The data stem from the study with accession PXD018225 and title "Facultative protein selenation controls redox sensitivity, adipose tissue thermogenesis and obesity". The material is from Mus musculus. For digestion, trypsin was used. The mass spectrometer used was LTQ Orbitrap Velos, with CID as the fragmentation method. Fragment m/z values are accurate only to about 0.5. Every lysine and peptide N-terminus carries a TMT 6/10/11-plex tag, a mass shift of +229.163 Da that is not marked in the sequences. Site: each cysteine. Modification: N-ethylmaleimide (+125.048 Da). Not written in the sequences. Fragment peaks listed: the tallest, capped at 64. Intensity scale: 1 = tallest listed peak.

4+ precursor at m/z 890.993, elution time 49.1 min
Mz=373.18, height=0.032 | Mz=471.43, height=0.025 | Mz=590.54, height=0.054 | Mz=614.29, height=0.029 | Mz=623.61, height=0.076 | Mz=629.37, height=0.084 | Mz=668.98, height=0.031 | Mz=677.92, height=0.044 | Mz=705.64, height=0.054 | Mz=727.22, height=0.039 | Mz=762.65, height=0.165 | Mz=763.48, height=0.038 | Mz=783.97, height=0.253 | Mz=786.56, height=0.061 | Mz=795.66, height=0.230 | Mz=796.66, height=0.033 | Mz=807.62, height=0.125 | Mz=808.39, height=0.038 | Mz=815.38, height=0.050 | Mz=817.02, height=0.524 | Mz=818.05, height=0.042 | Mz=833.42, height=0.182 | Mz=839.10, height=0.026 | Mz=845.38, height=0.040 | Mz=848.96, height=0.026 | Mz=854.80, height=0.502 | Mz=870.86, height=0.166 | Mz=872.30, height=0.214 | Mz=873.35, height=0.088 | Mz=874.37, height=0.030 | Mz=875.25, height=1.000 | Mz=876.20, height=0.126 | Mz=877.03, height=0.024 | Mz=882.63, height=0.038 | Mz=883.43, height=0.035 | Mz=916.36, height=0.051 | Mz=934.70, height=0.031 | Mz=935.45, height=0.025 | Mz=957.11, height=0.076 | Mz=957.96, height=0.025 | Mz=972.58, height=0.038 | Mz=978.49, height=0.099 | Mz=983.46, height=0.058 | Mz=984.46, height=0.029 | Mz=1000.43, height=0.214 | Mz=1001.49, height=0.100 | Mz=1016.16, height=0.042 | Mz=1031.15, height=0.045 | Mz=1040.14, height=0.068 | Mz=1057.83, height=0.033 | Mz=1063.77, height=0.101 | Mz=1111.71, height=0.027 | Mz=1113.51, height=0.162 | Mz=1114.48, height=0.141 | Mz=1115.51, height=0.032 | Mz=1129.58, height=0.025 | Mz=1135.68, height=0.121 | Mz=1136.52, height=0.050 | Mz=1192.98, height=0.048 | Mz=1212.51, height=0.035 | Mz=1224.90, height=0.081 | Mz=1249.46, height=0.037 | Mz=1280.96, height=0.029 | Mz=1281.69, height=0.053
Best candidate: AGIPKEEVKEVYM[Oxidation]GNVIQGGEGQAPTR - high
Chemical formula: C147[13C]12H261N38[15N]3O48S; Bonds covered: 8 of 26; Species: Mus musculus; Residues whose order the peaks leave open: A1-I3, P4-N15, G20-E21, G22-A24, P25-R27
Ion assignments:
Mz=373.18, height=0.032, assignment=y3+ | Mz=471.43, height=0.025, assignment=b3+ | Mz=590.54, height=0.054, assignment=? | Mz=614.29, height=0.029, assignment=? | Mz=623.61, height=0.076, assignment=? | Mz=629.37, height=0.084, assignment=y6+ | Mz=668.98, height=0.031, assignment=? | Mz=677.92, height=0.044, assignment=? | Mz=705.64, height=0.054, assignment=? | Mz=727.22, height=0.039, assignment=? | Mz=762.65, height=0.165, assignment=? | Mz=763.48, height=0.038, assignment=? | Mz=783.97, height=0.253, assignment=b15+++ | Mz=786.56, height=0.061, assignment=? | Mz=795.66, height=0.230, assignment=? | Mz=796.66, height=0.033, assignment=? | Mz=807.62, height=0.125, assignment=? | Mz=808.39, height=0.038, assignment=? | Mz=815.38, height=0.050, assignment=y8+ | Mz=817.02, height=0.524, assignment=b16+++ | Mz=818.05, height=0.042, assignment=? | Mz=833.42, height=0.182, assignment=? | Mz=839.10, height=0.026, assignment=? | Mz=845.38, height=0.040, assignment=? | Mz=848.96, height=0.026, assignment=? | Mz=854.80, height=0.502, assignment=b17+++ | Mz=870.86, height=0.166, assignment=? | Mz=872.30, height=0.214, assignment=y9+ | Mz=873.35, height=0.088, assignment=y9+ isotope | Mz=874.37, height=0.030, assignment=? | Mz=875.25, height=1.000, assignment=? | Mz=876.20, height=0.126, assignment=? | Mz=877.03, height=0.024, assignment=? | Mz=882.63, height=0.038, assignment=? | Mz=883.43, height=0.035, assignment=? | Mz=916.36, height=0.051, assignment=? | Mz=934.70, height=0.031, assignment=? | Mz=935.45, height=0.025, assignment=? | Mz=957.11, height=0.076, assignment=? | Mz=957.96, height=0.025, assignment=? | Mz=972.58, height=0.038, assignment=? | Mz=978.49, height=0.099, assignment=b21+++ | Mz=983.46, height=0.058, assignment=y10-NH3+ | Mz=984.46, height=0.029, assignment=y10-NH3+ isotope | Mz=1000.43, height=0.214, assignment=y10+ | Mz=1001.49, height=0.100, assignment=y10+ isotope | Mz=1016.16, height=0.042, assignment=? | Mz=1031.15, height=0.045, assignment=? | Mz=1040.14, height=0.068, assignment=? | Mz=1057.83, height=0.033, assignment=? | Mz=1063.77, height=0.101, assignment=b24+++ | Mz=1111.71, height=0.027, assignment=? | Mz=1113.51, height=0.162, assignment=y11+ | Mz=1114.48, height=0.141, assignment=y11+ isotope | Mz=1115.51, height=0.032, assignment=? | Mz=1129.58, height=0.025, assignment=? | Mz=1135.68, height=0.121, assignment=? | Mz=1136.52, height=0.050, assignment=? | Mz=1192.98, height=0.048, assignment=? | Mz=1212.51, height=0.035, assignment=y12+ | Mz=1224.90, height=0.081, assignment=b16++ | Mz=1249.46, height=0.037, assignment=? | Mz=1280.96, height=0.029, assignment=? | Mz=1281.69, height=0.053, assignment=?